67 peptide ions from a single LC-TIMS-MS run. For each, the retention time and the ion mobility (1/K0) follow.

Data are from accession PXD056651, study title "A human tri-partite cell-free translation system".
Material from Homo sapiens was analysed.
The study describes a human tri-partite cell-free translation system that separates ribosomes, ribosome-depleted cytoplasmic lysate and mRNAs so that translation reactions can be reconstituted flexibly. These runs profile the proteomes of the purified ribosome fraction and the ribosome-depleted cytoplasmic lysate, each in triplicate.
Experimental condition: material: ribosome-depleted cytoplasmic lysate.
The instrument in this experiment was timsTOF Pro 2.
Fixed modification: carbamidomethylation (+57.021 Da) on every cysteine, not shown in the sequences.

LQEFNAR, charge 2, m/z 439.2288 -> 1/K0 0.782, RT 24.5 min
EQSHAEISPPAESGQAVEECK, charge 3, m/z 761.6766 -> 1/K0 0.901, RT 35.2 min
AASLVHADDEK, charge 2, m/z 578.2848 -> 1/K0 0.910, RT 14.9 min
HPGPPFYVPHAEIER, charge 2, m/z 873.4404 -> 1/K0 1.106, RT 55.4 min
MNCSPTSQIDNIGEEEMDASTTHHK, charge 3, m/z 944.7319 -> 1/K0 1.092, RT 53.6 min
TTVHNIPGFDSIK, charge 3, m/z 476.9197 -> 1/K0 0.796, RT 56.2 min
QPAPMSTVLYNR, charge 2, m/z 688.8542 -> 1/K0 0.969, RT 56.4 min
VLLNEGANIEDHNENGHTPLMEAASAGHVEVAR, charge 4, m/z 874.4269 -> 1/K0 1.077, RT 63.9 min
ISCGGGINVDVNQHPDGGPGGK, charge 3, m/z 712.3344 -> 1/K0 0.920, RT 41.4 min
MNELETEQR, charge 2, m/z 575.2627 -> 1/K0 0.882, RT 20.5 min
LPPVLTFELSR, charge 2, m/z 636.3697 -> 1/K0 0.927, RT 93.2 min
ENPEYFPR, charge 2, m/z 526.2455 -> 1/K0 0.843, RT 39.7 min
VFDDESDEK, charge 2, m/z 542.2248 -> 1/K0 0.861, RT 17.6 min
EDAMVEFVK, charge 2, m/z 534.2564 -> 1/K0 0.850, RT 59.9 min
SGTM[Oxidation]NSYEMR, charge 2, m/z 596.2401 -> 1/K0 0.905, RT 17.4 min
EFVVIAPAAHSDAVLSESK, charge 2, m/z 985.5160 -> 1/K0 1.200, RT 70.5 min
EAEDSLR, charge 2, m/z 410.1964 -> 1/K0 0.769, RT 12.5 min
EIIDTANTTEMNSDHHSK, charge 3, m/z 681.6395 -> 1/K0 0.876, RT 28.0 min
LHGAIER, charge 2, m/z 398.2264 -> 1/K0 0.769, RT 15.7 min
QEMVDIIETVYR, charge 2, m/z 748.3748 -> 1/K0 1.009, RT 88.6 min
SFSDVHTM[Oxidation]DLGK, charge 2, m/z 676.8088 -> 1/K0 0.934, RT 31.7 min
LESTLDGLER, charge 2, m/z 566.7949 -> 1/K0 0.874, RT 58.9 min
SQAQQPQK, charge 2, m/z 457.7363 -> 1/K0 0.775, RT 6.9 min
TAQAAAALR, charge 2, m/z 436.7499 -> 1/K0 0.773, RT 18.1 min
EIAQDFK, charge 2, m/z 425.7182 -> 1/K0 0.766, RT 27.1 min
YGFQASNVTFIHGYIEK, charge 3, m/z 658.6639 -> 1/K0 0.916, RT 75.3 min
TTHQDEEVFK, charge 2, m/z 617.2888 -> 1/K0 0.897, RT 17.9 min
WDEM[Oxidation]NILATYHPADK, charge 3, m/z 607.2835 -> 1/K0 0.872, RT 64.4 min
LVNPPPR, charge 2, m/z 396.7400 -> 1/K0 0.729, RT 19.4 min
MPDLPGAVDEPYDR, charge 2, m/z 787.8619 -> 1/K0 1.001, RT 67.9 min
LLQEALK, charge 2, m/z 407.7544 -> 1/K0 0.775, RT 34.6 min
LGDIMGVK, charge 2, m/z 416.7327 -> 1/K0 0.759, RT 47.7 min
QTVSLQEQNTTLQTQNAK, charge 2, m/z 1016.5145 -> 1/K0 1.140, RT 41.1 min
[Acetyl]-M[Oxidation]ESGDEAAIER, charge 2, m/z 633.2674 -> 1/K0 0.925, RT 32.4 min
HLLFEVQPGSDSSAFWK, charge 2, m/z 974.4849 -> 1/K0 1.119, RT 86.2 min
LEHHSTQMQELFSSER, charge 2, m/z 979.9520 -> 1/K0 1.126, RT 42.0 min
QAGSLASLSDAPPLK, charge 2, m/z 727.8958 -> 1/K0 1.003, RT 65.5 min
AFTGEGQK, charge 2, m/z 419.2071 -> 1/K0 0.746, RT 10.8 min
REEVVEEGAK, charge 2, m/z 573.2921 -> 1/K0 0.861, RT 10.9 min
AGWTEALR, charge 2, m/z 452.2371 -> 1/K0 0.790, RT 46.5 min
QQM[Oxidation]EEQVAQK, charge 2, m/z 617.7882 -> 1/K0 0.907, RT 9.7 min
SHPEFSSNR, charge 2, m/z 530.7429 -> 1/K0 0.830, RT 10.6 min
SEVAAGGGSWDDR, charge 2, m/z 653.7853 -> 1/K0 0.909, RT 29.8 min
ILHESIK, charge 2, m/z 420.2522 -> 1/K0 0.793, RT 13.2 min
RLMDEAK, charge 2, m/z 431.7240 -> 1/K0 0.794, RT 11.3 min
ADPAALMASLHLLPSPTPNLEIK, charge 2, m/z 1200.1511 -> 1/K0 1.384, RT 104.3 min
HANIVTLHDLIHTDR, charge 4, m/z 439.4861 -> 1/K0 0.754, RT 54.9 min
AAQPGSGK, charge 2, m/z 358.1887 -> 1/K0 0.690, RT 1.7 min
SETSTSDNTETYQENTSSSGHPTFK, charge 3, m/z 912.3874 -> 1/K0 0.931, RT 29.1 min
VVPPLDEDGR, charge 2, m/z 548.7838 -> 1/K0 0.869, RT 40.5 min
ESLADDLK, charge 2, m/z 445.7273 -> 1/K0 0.815, RT 38.1 min
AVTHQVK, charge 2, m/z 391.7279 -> 1/K0 0.742, RT 6.0 min
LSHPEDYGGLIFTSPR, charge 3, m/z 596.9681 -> 1/K0 0.907, RT 69.0 min
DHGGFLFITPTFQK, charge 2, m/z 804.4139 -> 1/K0 1.031, RT 89.1 min
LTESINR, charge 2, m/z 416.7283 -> 1/K0 0.751, RT 18.7 min
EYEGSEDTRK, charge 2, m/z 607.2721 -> 1/K0 0.893, RT 8.9 min
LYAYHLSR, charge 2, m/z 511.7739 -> 1/K0 0.865, RT 32.4 min
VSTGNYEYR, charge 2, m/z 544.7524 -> 1/K0 0.865, RT 21.6 min
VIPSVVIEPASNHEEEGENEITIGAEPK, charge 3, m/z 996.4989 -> 1/K0 1.192, RT 76.0 min
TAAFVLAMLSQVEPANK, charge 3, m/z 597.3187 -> 1/K0 0.828, RT 104.5 min
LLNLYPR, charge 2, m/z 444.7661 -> 1/K0 0.789, RT 60.1 min
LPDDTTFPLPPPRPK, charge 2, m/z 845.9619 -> 1/K0 1.070, RT 68.0 min
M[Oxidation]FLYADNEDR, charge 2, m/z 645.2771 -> 1/K0 0.926, RT 42.4 min
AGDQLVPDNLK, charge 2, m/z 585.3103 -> 1/K0 0.883, RT 50.2 min
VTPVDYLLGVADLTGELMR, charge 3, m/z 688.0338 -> 1/K0 0.966, RT 106.2 min
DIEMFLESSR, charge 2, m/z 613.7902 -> 1/K0 0.901, RT 79.7 min
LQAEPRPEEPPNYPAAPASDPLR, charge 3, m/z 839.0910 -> 1/K0 0.967, RT 58.8 min